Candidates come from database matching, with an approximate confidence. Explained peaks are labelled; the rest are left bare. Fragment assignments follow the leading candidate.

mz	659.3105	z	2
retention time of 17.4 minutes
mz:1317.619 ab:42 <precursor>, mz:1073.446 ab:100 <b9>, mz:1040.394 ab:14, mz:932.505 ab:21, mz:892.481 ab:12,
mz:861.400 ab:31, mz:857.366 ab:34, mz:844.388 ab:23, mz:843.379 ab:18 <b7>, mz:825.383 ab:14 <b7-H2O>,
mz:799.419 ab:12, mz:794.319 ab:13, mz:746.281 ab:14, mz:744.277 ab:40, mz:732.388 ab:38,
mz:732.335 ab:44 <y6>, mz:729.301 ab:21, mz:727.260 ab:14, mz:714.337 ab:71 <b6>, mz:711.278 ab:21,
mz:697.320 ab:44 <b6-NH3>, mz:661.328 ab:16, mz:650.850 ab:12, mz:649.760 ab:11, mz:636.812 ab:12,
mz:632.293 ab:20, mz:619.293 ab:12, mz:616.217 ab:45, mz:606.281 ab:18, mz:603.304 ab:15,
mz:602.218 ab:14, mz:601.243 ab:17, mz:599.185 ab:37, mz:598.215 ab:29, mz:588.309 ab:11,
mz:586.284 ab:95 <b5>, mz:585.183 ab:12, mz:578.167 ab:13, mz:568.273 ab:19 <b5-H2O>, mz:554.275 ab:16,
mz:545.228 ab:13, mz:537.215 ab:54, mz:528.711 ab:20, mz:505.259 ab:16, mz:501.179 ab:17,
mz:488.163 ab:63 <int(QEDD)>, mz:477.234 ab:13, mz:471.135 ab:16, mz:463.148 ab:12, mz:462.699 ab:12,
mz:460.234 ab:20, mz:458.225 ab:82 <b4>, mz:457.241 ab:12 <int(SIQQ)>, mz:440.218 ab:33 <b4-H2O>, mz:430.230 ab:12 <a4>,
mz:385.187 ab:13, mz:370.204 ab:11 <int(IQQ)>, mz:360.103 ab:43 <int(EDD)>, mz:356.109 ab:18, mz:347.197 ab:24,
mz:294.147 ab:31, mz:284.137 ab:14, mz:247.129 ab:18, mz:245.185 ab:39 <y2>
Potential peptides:
1. ESIQQQEDDLL 0.99
Mods: none; Formula: C54H88N14O24; Calculated monoisotopic mass: 1316.6096 Da; Intensity explained: 44%; Bond coverage: 5 of 10; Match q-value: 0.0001; Organism: Saccharomyces cerevisiae; Measured neutral mass: 1316.606 Da; Order taken from the database: E1-Q4

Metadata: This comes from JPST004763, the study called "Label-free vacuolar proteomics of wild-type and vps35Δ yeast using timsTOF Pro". The analysed material came from Saccharomyces cerevisiae. Sample conditions: strain: BY4741; material: isolated vacuoles; genotype: vps35 deletion; time: stationary phase. For digestion, trypsin was used. The measurements were made on timsTOF Pro.